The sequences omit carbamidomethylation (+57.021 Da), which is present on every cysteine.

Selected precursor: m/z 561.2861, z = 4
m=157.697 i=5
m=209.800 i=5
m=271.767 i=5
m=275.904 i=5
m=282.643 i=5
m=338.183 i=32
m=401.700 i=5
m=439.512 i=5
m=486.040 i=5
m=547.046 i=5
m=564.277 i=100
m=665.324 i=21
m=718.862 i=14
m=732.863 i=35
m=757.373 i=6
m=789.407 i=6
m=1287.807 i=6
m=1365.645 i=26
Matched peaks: {"y2": 338.18, "y4": 564.28, "y4²⁺": 282.64, "y5": 665.32, "b12": 1365.65, "b13²⁺": 732.86, "b14²⁺": 789.41}
Matches: {"GSRPAYVYDRAEVITPEYR": "90%"}
Modified residues: none
Formula: C100H152N28O31
Monoisotopic mass: 2241.1178 Da
Share of listed intensity explained: 77%
Backbone bonds with an ion: 5 of 18
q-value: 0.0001
From protein: TPM domain-containing protein (NVIE_017510, A0A060HHE5)
Protein positions: 39-57
Neutral mass: 2241.115 Da
Residues the ladder does not order: G1-E12, P16-E17, Y18-R19

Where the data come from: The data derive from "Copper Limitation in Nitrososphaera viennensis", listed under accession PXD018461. The specimen is from Nitrososphaera viennensis EN76. Recorded for this sample: strain: EN76; material: cells; treatment: copper limitation (TETA chelator); time: 13 days; extract: TRIzol protein extract. The sample was digested using trypsin. Measurements were performed with Q Exactive Plus as the instrument. Fragment m/z values are singly charged equivalents where a charge could be assigned, and as recorded otherwise.